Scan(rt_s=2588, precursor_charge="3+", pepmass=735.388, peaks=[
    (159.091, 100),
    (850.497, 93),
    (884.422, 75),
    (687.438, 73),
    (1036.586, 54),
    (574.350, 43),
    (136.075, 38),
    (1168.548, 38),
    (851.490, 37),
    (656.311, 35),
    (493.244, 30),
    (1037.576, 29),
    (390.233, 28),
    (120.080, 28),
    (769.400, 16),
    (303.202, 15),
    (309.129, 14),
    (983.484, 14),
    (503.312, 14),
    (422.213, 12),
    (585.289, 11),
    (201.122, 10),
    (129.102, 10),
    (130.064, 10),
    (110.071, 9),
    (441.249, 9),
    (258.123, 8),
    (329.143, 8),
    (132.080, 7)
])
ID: NGHIAYLDVNAWYIAISGVK
Match confidence: 0.99
PTMs: none | Chemical formula: C103H154N26O28 | Theoretical neutral mass: 2203.1426 Da | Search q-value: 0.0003 | From protein: Iron(III) ABC transporter, periplasmic iron-compound-binding protein (VC_A0227, Q9KMU2) | Position in protein: 298-317 | Taxon: Vibrio cholerae | Neutral mass: 2203.142 Da | Stretches of unproven order: N1-H3, N10-A11, G18-K20
Peaks accounted for: 110.071 (H immonium) | 129.102 (y1-H2O) | 136.075 (Y immonium) | 159.091 (W immonium) | 201.122 (IS internal) | 258.123 (AW internal) | 303.202 (y3) | 309.129 (b3) | 329.143 (DVN internal) | 390.233 (y4) | 422.213 (b4) | 493.244 (b5) | 503.312 (y5) | 574.350 (y6) | 656.311 (b6) | 687.438 (y7) | 769.400 (b7) | 850.497 (y8) | 884.422 (b8) | 983.484 (b9) | 1036.586 (y9)

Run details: Organism: Vibrio cholerae O1 biovar El Tor str. N16961. The sample: material: cell lysate immunoprecipitate; genotype: wild type with empty vector control; treatment: anti-FLAG pull-down; medium: LB; time: mid-log phase. Peptides were produced with trypsin as the protease. Spectra from Q Exactive Plus, fragmentation method HCD.